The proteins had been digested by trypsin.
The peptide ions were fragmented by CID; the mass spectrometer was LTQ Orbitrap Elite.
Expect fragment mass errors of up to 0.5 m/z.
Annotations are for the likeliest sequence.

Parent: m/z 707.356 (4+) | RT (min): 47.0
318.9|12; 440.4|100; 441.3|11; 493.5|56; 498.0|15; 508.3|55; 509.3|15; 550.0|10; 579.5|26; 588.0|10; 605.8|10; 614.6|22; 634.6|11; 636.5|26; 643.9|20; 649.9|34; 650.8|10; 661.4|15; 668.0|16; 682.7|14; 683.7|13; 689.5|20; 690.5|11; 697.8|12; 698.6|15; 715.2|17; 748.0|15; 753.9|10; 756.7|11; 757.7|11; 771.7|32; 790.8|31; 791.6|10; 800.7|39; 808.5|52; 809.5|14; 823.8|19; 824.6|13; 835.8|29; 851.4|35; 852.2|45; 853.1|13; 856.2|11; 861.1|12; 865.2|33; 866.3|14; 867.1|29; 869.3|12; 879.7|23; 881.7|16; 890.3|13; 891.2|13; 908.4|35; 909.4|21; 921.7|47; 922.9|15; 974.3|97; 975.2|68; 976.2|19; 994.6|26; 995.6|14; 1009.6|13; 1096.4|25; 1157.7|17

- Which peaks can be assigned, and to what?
  * 508.3 = y4
* 636.5 = y5
* 318.9 = y5++
* 808.5 = y7
* 879.7 = y8
* 994.6 = y9
* 498.0 = y9++
* 1157.7 = y10
* 579.5 = y10++
* 800.7 = y14++
* 865.2 = y15++
* 921.7 = y16++
* 790.8 = y20+++
* 823.8 = y21+++
* 493.5 = b9++
* 550.0 = b10++
* 614.6 = b11++
* 715.2 = b13++
* 771.7 = b14++
* 835.8 = b15++
* 1096.4 = b20++
* 440.4 = y8++ or b5-H2O
* 748.0 = y19+++ or y13-H2O++
* 509.3 = y4 13C
* 809.5 = y7 13C
* 995.6 = y9 13C

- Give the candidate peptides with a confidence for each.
  TGAEVKRQDIESNLQYDAGDKGIYR, 0.99

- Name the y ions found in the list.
  y4, y5, y7, y8, y9, y10, y14, y15, y16, y20 and y21.

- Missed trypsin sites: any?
  The peptide has 3, after K6, R7 and K21.

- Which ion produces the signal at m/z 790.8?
  mz=790.8; ion=y20+++; description=the last 20 residues (KRQDIESNLQYDAGDKGIYR), charge 3+

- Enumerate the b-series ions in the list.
  b9, b10, b11, b13, b14, b15 and b20.